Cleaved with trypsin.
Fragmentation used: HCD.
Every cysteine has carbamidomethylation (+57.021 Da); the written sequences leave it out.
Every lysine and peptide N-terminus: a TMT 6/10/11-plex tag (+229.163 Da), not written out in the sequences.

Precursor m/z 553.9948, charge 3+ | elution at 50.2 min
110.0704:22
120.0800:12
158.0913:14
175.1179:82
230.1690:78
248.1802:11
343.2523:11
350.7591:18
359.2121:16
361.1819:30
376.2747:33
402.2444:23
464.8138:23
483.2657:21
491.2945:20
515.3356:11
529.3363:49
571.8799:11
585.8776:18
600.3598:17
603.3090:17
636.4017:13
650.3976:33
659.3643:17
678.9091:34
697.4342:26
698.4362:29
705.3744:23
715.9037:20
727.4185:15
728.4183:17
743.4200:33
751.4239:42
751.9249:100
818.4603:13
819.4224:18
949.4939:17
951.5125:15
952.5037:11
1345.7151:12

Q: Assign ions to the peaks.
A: 175.1179 (y1); 230.1690 (cleaved tag); 529.3363 (b5²⁺); 678.9091 (b8²⁺); 650.3976 (b7²⁺); 361.1819 (y3); 464.8138 (b4²⁺); 350.7591 (b2²⁺); 585.8776 (b6²⁺); 659.3643 (y9²⁺); 603.3090 (y5); 158.0913 (y1-NH3); 343.2523 (b1)

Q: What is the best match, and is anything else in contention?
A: LKVEELEGER (99%)

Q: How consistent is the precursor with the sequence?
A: The expected m/z is 553.9942, making the error +1.0 ppm.